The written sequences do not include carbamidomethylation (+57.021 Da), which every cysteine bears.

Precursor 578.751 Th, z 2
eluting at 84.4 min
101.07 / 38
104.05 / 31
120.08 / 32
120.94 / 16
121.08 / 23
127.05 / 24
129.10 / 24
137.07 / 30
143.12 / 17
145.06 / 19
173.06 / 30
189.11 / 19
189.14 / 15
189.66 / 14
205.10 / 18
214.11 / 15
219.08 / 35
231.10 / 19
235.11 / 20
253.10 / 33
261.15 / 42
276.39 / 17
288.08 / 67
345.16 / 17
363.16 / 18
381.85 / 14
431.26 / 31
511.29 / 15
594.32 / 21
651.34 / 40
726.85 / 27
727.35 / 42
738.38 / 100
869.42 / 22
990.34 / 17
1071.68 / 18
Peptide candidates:
- GDDMSGYGLGGK (99%)
Share of listed intensity explained: 47%
Observed mass: 1155.487 Da
Stretches of unproven order: G1-D2, G8-L9, G10-K12
Annotated peaks:
| m/z | ion |
|---|---|
| 104.05 | M immonium |
| 129.10 | y1-18 |
| 145.06 | a2 |
| 173.06 | b2 |
| 219.08 | MS internal |
| 261.15 | y3 |
| 288.08 | b3 |
| 431.26 | y5 |
| 594.32 | y6 |
| 651.34 | y7 |
| 738.38 | y8 |
| 869.42 | y9 |

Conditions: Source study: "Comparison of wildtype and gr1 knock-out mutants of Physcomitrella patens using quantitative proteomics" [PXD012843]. The biological material was derived from Physcomitrium patens. Experimental condition: material: protonema; treatment: high light; time: 1 h; mixed genotypes: wild type background (plastid roGFP2 sensor line) and gr1 knockout. Digestion of the proteins employed trypsin. Instrument: Q Exactive (fragmentation by HCD).